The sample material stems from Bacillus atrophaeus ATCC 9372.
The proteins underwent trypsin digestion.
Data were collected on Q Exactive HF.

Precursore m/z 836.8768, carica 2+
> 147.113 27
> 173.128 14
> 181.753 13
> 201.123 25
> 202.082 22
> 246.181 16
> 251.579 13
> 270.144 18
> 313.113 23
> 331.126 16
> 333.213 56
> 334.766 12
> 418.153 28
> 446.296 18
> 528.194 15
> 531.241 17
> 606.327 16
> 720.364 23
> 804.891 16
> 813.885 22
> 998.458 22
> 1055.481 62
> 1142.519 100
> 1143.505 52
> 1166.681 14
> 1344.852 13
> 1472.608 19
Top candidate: ISSNESGYDNC(+57.02)ISVK
Probability: 0.99
Mods: carbamidomethylation on C11; Theoretical neutral mass: 1671.7410 Da; Error: -1.2 ppm; Bond coverage: 10 of 14; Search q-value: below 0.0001; Source protein: D-3-phosphoglycerate dehydrogenase (BATR1942_09415, A0ABM5LY76); Location: 400-414; Protein's organism: Bacillus atrophaeus; Measured neutral mass: 1671.739 Da; Residues whose order the peaks leave open: I1-S2, S3-E5, Y8-D9
Annotation: 1142.519: y10, 1055.481: y9, 333.213: y3, 418.153: int SSNE, 147.113: y1, 201.123: b2, 313.113: int SNE-18, 720.364: y6, 998.458: y8, 202.082: int SN, 446.296: y4, 270.144: b3-18, 531.241: b5, 246.181: y2, 331.126: int SNE, 606.327: y5, 173.128: a2